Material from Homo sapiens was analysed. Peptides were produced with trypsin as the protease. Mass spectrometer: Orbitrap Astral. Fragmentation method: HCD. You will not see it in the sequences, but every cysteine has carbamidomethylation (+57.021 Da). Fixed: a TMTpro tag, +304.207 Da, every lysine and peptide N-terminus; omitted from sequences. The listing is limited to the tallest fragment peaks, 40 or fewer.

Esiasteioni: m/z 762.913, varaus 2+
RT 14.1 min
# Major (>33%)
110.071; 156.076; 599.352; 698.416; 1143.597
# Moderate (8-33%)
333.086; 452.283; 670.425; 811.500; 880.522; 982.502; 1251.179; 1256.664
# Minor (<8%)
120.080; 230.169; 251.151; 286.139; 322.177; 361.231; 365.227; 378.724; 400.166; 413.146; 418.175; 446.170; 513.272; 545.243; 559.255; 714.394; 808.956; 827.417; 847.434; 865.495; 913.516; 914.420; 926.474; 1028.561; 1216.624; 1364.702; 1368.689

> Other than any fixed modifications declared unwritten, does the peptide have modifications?
No reportable modification.

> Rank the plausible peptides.
FFVLCGDLIH
Est. probability: 0.99

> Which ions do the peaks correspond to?
156.08 is y1, 827.42 is y7, 926.47 is y8, 452.28 is b1, 599.35 is b2, 698.42 is b3, 811.50 is b4, 1028.56 is b6, 1143.60 is b7, 1256.66 is b8, 251.15 is y2-H2O, 670.43 is a3, 286.14 is internal-GDL, 333.09 is internal-CGD, 446.17 is internal-LCGD, 110.07 is imm H, 120.08 is imm F

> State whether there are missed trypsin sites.
No missed cleavages.